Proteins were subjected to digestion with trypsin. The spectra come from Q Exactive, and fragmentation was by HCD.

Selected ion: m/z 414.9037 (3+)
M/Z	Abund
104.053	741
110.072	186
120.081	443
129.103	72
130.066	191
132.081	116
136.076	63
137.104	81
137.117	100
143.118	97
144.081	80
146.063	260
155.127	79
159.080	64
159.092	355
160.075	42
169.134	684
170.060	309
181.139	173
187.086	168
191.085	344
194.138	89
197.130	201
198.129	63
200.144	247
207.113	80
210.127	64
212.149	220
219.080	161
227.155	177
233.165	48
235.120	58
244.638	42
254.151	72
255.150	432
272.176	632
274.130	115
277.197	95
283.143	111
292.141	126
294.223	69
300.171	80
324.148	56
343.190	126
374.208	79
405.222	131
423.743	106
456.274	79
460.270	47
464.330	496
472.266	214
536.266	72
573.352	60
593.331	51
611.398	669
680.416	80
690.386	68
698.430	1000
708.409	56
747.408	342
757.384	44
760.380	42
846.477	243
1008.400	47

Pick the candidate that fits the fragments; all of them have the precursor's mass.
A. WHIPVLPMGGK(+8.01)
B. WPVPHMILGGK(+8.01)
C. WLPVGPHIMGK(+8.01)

Best fit: C

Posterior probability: 99%
Matched peaks: 104.05: imm(M), 110.07: imm(H), 137.12: y1-H2O, 155.13: y1, 159.09: imm(W), 194.14: y2-H2O, 212.15: y2, 254.15: int PVG, 272.18: a2, 292.14: int GPH, 300.17: b2, 343.19: y3, 374.21: y7++, 405.22: int GPHI, 423.74: y8++, 456.27: y4, 472.27: y9++, 536.27: int PHIMG, 593.33: y5, 690.39: y6, 747.41: y7, 846.48: y8